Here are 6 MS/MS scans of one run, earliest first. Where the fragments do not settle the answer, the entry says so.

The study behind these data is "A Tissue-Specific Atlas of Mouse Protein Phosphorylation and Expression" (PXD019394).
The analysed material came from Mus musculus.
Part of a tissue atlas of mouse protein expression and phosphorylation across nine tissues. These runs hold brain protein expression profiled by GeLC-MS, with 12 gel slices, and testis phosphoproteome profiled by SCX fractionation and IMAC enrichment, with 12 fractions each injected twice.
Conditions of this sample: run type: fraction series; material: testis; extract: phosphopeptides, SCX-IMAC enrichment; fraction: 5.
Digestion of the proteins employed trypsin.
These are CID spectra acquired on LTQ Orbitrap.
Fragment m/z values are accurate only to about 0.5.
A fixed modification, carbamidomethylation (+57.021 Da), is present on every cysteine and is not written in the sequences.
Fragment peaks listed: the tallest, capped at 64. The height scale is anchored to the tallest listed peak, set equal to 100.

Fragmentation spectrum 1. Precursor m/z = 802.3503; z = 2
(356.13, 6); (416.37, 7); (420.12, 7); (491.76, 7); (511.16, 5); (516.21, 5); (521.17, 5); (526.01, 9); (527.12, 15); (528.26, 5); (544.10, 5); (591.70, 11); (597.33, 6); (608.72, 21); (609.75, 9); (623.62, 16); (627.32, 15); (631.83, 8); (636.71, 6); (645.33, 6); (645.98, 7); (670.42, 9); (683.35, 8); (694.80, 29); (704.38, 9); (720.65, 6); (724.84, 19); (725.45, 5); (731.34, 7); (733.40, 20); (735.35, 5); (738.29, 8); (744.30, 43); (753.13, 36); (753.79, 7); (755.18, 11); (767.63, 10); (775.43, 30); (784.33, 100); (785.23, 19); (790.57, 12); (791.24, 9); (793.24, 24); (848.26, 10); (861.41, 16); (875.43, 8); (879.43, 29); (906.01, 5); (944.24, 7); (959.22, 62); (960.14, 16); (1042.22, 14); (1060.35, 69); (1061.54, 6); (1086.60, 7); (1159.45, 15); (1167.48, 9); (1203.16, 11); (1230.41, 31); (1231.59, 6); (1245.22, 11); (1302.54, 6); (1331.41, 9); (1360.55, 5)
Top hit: SQSAAVTPSS(ph)STSSAR (60%); alternatively SQSAAVTPSSS(ph)TSSAR (20%); alternatively SQSAAVTPS(ph)SSTSSAR (15%)
The doubt is over which residue is modified.
Explained peaks (best match):
(356.13, 6) b(4)-18; (416.37, 7) unknown; (420.12, 7) y(4); (491.76, 7) unknown; (511.16, 5) unknown; (516.21, 5) a(6); (521.17, 5) y(5); (526.01, 9) b(6)-18; (527.12, 15) b(6)-17; (528.26, 5) b(6)-17 iso1; (544.10, 5) b(6); (591.70, 11) unknown; (597.33, 6) unknown; (608.72, 21) unknown; (609.75, 9) unknown; (623.62, 16) unknown; (627.32, 15) b(7)-18; (631.83, 8) unknown; (636.71, 6) unknown; (645.33, 6) b(7); (645.98, 7) y(14)-98^2+; (670.42, 9) unknown; (683.35, 8) unknown; (694.80, 29) y(14)^2+; (704.38, 9) unknown; (720.65, 6) unknown; (724.84, 19) unknown; (725.45, 5) b(8)-17; (731.34, 7) unknown; (733.40, 20) unknown; (735.35, 5) unknown; (738.29, 8) unknown; (744.30, 43) unknown; (753.13, 36) precursor-98^2+; (753.79, 7) unknown; (755.18, 11) unknown; (767.63, 10) unknown; (775.43, 30) y(7); (784.33, 100) unknown; (785.23, 19) unknown; (790.57, 12) unknown; (791.24, 9) unknown; (793.24, 24) precursor-18^2+; (848.26, 10) unknown; (861.41, 16) y(9)-98; (875.43, 8) unknown; (879.43, 29) unknown; (906.01, 5) unknown; (944.24, 7) unknown; (959.22, 62) y(9); (960.14, 16) y(9) iso1; (1042.22, 14) unknown; (1060.35, 69) y(10); (1061.54, 6) unknown; (1086.60, 7) b(12)-98; (1159.45, 15) y(11); (1167.48, 9) b(12)-17; (1203.16, 11) unknown; (1230.41, 31) y(12); (1231.59, 6) y(12) iso1; (1245.22, 11) unknown; (1302.54, 6) unknown; (1331.41, 9) b(15)-98; (1360.55, 5) unknown

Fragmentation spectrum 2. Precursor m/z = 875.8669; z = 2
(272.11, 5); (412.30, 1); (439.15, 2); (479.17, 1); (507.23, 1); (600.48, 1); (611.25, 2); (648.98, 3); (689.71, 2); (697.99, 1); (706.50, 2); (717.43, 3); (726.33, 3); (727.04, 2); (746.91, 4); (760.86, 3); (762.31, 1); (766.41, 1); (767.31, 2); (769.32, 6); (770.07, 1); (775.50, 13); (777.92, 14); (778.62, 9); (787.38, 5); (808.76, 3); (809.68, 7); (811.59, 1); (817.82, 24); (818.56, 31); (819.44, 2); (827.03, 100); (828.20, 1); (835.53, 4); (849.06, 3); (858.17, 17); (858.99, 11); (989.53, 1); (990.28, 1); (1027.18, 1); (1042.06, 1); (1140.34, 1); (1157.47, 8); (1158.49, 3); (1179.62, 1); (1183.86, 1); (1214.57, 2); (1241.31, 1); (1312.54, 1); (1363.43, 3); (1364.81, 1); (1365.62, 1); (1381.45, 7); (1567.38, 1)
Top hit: NSGPAS(ph)PAHQLTAS(ph)PR (98%)
Monoisotopic mass: 1749.7237 Da
Cleavages seen: 7 of 15
Order not shown by the fragments: P4-S6, P7-A8, H9-A13, P15-R16
Explained peaks:
(272.11, 5) y(2); (412.30, 1) y(4)-98; (439.15, 2) y(3); (479.17, 1) unknown; (507.23, 1) unknown; (600.48, 1) unknown; (611.25, 2) unknown; (648.98, 3) unknown; (689.71, 2) unknown; (697.99, 1) unknown; (706.50, 2) unknown; (717.43, 3) unknown; (726.33, 3) y(14)-98^2+; (727.04, 2) unknown; (746.91, 4) y(13)^2+; (760.86, 3) unknown; (762.31, 1) b(8); (766.41, 1) unknown; (767.31, 2) unknown; (769.32, 6) unknown; (770.07, 1) unknown; (775.50, 13) y(14)^2+; (777.92, 14) unknown; (778.62, 9) unknown; (787.38, 5) unknown; (808.76, 3) unknown; (809.68, 7) unknown; (811.59, 1) unknown; (817.82, 24) unknown; (818.56, 31) y(15)^2+; (819.44, 2) unknown; (827.03, 100) precursor-98^2+; (828.20, 1) unknown; (835.53, 4) y(7)-17; (849.06, 3) unknown; (858.17, 17) unknown; (858.99, 11) unknown; (989.53, 1) unknown; (990.28, 1) unknown; (1027.18, 1) unknown; (1042.06, 1) unknown; (1140.34, 1) unknown; (1157.47, 8) y(10); (1158.49, 3) y(10) iso1; (1179.62, 1) unknown; (1183.86, 1) unknown; (1214.57, 2) b(13)-98; (1241.31, 1) unknown; (1312.54, 1) unknown; (1363.43, 3) unknown; (1364.81, 1) unknown; (1365.62, 1) unknown; (1381.45, 7) b(14)-98; (1567.38, 1) unknown

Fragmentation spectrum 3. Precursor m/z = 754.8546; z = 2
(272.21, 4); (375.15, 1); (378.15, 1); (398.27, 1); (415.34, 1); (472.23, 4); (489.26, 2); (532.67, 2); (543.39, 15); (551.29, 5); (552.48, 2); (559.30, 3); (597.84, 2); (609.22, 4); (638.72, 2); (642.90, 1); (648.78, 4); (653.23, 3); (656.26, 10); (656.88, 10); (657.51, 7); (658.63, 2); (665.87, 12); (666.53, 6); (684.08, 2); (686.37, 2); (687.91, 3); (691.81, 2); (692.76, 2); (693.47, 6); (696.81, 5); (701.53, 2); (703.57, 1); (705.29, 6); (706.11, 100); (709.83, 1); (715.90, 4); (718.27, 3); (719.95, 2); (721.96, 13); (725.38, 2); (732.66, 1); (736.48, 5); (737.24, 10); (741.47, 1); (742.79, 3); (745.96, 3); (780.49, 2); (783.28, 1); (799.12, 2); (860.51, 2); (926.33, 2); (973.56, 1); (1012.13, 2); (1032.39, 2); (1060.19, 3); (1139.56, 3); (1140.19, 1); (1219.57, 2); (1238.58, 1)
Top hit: (pyro)-QRTS(ph)LS(ph)PVPKPR (60%); alternatively (pyro)-QRT(ph)SLS(ph)PVPKPR (40%)
The doubt is over which residue is modified.
Source protein: Glutamate receptor-interacting protein 1 (Grip1, Q925T6)
Explained peaks (best match):
(272.21, 4) y(2); (375.15, 1) unknown; (378.15, 1) unknown; (398.27, 1) unknown; (415.34, 1) unknown; (472.23, 4) unknown; (489.26, 2) unknown; (532.67, 2) unknown; (543.39, 15) unknown; (551.29, 5) b(5)-98; (552.48, 2) b(5)-98 iso1; (559.30, 3) unknown; (597.84, 2) unknown; (609.22, 4) unknown; (638.72, 2) unknown; (642.90, 1) unknown; (648.78, 4) unknown; (653.23, 3) unknown; (656.26, 10) unknown; (656.88, 10) unknown; (657.51, 7) unknown; (658.63, 2) unknown; (665.87, 12) unknown; (666.53, 6) unknown; (684.08, 2) unknown; (686.37, 2) unknown; (687.91, 3) unknown; (691.81, 2) unknown; (692.76, 2) unknown; (693.47, 6) y(6); (696.81, 5) unknown; (701.53, 2) unknown; (703.57, 1) unknown; (705.29, 6) unknown; (706.11, 100) precursor-98^2+; (709.83, 1) unknown; (715.90, 4) unknown; (718.27, 3) b(6)-98; (719.95, 2) unknown; (721.96, 13) unknown; (725.38, 2) unknown; (732.66, 1) unknown; (736.48, 5) unknown; (737.24, 10) unknown; (741.47, 1) unknown; (742.79, 3) unknown; (745.96, 3) precursor-18^2+; (780.49, 2) unknown; (783.28, 1) unknown; (799.12, 2) unknown; (860.51, 2) y(7); (926.33, 2) unknown; (973.56, 1) unknown; (1012.13, 2) unknown; (1032.39, 2) unknown; (1060.19, 3) unknown; (1139.56, 3) b(10)-98; (1140.19, 1) unknown; (1219.57, 2) unknown; (1238.58, 1) unknown

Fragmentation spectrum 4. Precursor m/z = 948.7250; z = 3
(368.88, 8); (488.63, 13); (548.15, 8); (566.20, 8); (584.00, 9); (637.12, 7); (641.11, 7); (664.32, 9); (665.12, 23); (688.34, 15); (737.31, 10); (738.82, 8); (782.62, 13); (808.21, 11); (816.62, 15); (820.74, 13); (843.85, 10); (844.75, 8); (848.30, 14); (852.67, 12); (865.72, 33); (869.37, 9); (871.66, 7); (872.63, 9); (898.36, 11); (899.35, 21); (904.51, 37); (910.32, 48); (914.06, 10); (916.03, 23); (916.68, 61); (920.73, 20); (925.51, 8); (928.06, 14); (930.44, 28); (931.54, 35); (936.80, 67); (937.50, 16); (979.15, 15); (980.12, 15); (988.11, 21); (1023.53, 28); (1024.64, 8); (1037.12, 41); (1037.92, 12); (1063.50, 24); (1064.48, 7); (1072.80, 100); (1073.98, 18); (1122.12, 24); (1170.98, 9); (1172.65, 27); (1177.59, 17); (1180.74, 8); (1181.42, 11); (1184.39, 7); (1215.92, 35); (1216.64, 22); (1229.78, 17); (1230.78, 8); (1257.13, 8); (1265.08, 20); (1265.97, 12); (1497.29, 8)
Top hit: ESVANTVADVESS(ph)GS(ph)TSSKCPVTSER (15%); alternatively ESVANTVADVESS(ph)GSTS(ph)SKCPVTSER (15%); alternatively ESVANTVADVES(ph)SGS(ph)TSSKCPVTSER (10%); alternatively ESVANTVADVESSGS(ph)TS(ph)SKCPVTSER (10%); alternatively something else (50%)
The doubt is over which residue is modified.
Explained peaks (best match):
(368.88, 8) unknown; (488.63, 13) unknown; (548.15, 8) unknown; (566.20, 8) unknown; (584.00, 9) unknown; (637.12, 7) unknown; (641.11, 7) unknown; (664.32, 9) unknown; (665.12, 23) b(14)-98^2+; (688.34, 15) y(6); (737.31, 10) unknown; (738.82, 8) unknown; (782.62, 13) unknown; (808.21, 11) unknown; (816.62, 15) y(15)-98^2+; (820.74, 13) unknown; (843.85, 10) y(23)^3+; (844.75, 8) unknown; (848.30, 14) y(7); (852.67, 12) unknown; (865.72, 33) y(15)^2+; (869.37, 9) b(9)-18; (871.66, 7) unknown; (872.63, 9) unknown; (898.36, 11) unknown; (899.35, 21) unknown; (904.51, 37) unknown; (910.32, 48) unknown; (914.06, 10) unknown; (916.03, 23) precursor-98^3+; (916.68, 61) unknown; (920.73, 20) unknown; (925.51, 8) unknown; (928.06, 14) unknown; (930.44, 28) unknown; (931.54, 35) unknown; (936.80, 67) unknown; (937.50, 16) unknown; (979.15, 15) unknown; (980.12, 15) unknown; (988.11, 21) y(18)-98^2+; (1023.53, 28) y(19)-98^2+; (1024.64, 8) unknown; (1037.12, 41) y(18)^2+; (1037.92, 12) unknown; (1063.50, 24) y(9); (1064.48, 7) y(9) iso1; (1072.80, 100) y(19)^2+; (1073.98, 18) unknown; (1122.12, 24) y(20)^2+; (1170.98, 9) unknown; (1172.65, 27) y(21)^2+; (1177.59, 17) unknown; (1180.74, 8) y(22)-98^2+; (1181.42, 11) unknown; (1184.39, 7) b(12)-18; (1215.92, 35) y(23)-98^2+; (1216.64, 22) unknown; (1229.78, 17) y(22)^2+; (1230.78, 8) unknown; (1257.13, 8) unknown; (1265.08, 20) y(23)^2+; (1265.97, 12) unknown; (1497.29, 8) unknown

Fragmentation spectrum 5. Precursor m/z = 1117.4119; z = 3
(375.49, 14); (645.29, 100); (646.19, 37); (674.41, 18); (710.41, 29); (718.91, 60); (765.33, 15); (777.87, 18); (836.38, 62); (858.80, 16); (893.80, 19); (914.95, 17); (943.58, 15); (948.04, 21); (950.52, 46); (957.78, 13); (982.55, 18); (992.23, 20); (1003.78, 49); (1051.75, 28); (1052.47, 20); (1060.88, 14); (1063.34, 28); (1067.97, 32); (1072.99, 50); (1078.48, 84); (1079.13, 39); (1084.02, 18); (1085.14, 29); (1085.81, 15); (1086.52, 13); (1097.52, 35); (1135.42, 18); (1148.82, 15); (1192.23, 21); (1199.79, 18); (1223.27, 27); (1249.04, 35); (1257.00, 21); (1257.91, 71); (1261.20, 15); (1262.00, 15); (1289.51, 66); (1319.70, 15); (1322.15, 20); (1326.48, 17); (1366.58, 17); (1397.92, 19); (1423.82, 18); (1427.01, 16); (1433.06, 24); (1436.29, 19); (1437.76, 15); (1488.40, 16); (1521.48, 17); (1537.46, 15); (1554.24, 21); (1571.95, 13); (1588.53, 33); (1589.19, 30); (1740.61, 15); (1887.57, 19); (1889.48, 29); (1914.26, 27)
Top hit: WTS(ph)DEEDKSS(ph)DDDDEFPELNGPFCAER (30%); alternatively WTS(ph)DEEDKS(ph)SDDDDEFPELNGPFCAER (30%); alternatively WT(ph)SDEEDKSS(ph)DDDDEFPELNGPFCAER (15%); alternatively WT(ph)SDEEDKS(ph)SDDDDEFPELNGPFCAER (15%)
The doubt is over which residue is modified.
Source protein: Leucine-rich repeat-containing protein 46 (Lrrc46, Q9DAP0)
Explained peaks (best match):
(375.49, 14) unknown; (645.29, 100) y(11)^2+; (646.19, 37) unknown; (674.41, 18) unknown; (710.41, 29) unknown; (718.91, 60) y(12)^2+; (765.33, 15) unknown; (777.87, 18) unknown; (836.38, 62) y(7); (858.80, 16) unknown; (893.80, 19) unknown; (914.95, 17) unknown; (943.58, 15) unknown; (948.04, 21) unknown; (950.52, 46) y(8); (957.78, 13) b(15)^2+; (982.55, 18) b(16)-98^2+; (992.23, 20) unknown; (1003.78, 49) unknown; (1051.75, 28) unknown; (1052.47, 20) unknown; (1060.88, 14) unknown; (1063.34, 28) y(9); (1067.97, 32) unknown; (1072.99, 50) unknown; (1078.48, 84) unknown; (1079.13, 39) unknown; (1084.02, 18) unknown; (1085.14, 29) precursor-98^3+; (1085.81, 15) unknown; (1086.52, 13) unknown; (1097.52, 35) unknown; (1135.42, 18) b(18)-18^2+; (1148.82, 15) unknown; (1192.23, 21) unknown; (1199.79, 18) unknown; (1223.27, 27) unknown; (1249.04, 35) b(20)-18^2+; (1257.00, 21) unknown; (1257.91, 71) b(20)^2+; (1261.20, 15) unknown; (1262.00, 15) y(21)^2+; (1289.51, 66) y(11); (1319.70, 15) unknown; (1322.15, 20) unknown; (1326.48, 17) unknown; (1366.58, 17) unknown; (1397.92, 19) unknown; (1423.82, 18) unknown; (1427.01, 16) unknown; (1433.06, 24) unknown; (1436.29, 19) unknown; (1437.76, 15) unknown; (1488.40, 16) b(24)^2+; (1521.48, 17) unknown; (1537.46, 15) b(12)-18; (1554.24, 21) unknown; (1571.95, 13) unknown; (1588.53, 33) b(26)^2+; (1589.19, 30) unknown; (1740.61, 15) unknown; (1887.57, 19) unknown; (1889.48, 29) unknown; (1914.26, 27) b(15)

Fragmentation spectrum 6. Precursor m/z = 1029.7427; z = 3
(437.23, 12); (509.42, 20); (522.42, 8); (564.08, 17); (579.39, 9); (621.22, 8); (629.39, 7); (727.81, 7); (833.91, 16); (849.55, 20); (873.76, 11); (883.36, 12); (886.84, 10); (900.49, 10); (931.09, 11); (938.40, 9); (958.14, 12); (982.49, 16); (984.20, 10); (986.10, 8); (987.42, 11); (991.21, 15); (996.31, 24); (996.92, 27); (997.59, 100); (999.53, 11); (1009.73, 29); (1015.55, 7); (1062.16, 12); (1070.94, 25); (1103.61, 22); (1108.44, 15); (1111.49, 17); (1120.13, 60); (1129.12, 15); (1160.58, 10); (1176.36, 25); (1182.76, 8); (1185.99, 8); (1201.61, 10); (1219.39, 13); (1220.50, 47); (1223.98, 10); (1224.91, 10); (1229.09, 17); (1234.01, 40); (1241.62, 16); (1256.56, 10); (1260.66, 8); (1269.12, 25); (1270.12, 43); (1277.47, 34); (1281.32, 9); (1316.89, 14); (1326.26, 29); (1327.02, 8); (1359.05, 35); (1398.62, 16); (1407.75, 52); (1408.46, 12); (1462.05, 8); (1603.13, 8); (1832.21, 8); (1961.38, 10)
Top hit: SWYIADIFT(ph)DES(ph)EDEKDDCVAGSFK (80%); alternatively SWYIADIFTDES(ph)EDEKDDCVAGS(ph)FK (5%)
The doubt is over which residue is modified.
Source protein: Ankyrin repeat domain-containing protein 11 (Ankrd11, E9Q4F7)
Explained peaks (best match):
(437.23, 12) b(3); (509.42, 20) y(5); (522.42, 8) a(4); (564.08, 17) y(10)^2+; (579.39, 9) unknown; (621.22, 8) b(5); (629.39, 7) unknown; (727.81, 7) unknown; (833.91, 16) y(14)^2+; (849.55, 20) b(7); (873.76, 11) unknown; (883.36, 12) y(8); (886.84, 10) unknown; (900.49, 10) unknown; (931.09, 11) unknown; (938.40, 9) unknown; (958.14, 12) unknown; (982.49, 16) unknown; (984.20, 10) unknown; (986.10, 8) unknown; (987.42, 11) unknown; (991.21, 15) unknown; (996.31, 24) unknown; (996.92, 27) unknown; (997.59, 100) unknown; (999.53, 11) unknown; (1009.73, 29) unknown; (1015.55, 7) unknown; (1062.16, 12) unknown; (1070.94, 25) y(18)-98^2+; (1103.61, 22) unknown; (1108.44, 15) unknown; (1111.49, 17) unknown; (1120.13, 60) y(18)^2+; (1129.12, 15) unknown; (1160.58, 10) b(18)^2+; (1176.36, 25) y(19)^2+; (1182.76, 8) unknown; (1185.99, 8) unknown; (1201.61, 10) unknown; (1219.39, 13) unknown; (1220.50, 47) y(21)-98^2+; (1223.98, 10) unknown; (1224.91, 10) unknown; (1229.09, 17) unknown; (1234.01, 40) y(20)^2+; (1241.62, 16) unknown; (1256.56, 10) unknown; (1260.66, 8) y(21)-18^2+; (1269.12, 25) unknown; (1270.12, 43) unknown; (1277.47, 34) y(22)-98^2+; (1281.32, 9) b(20)-18^2+; (1316.89, 14) unknown; (1326.26, 29) y(22)^2+; (1327.02, 8) unknown; (1359.05, 35) y(23)-98^2+; (1398.62, 16) y(23)-18^2+; (1407.75, 52) y(23)^2+; (1408.46, 12) unknown; (1462.05, 8) unknown; (1603.13, 8) unknown; (1832.21, 8) unknown; (1961.38, 10) unknown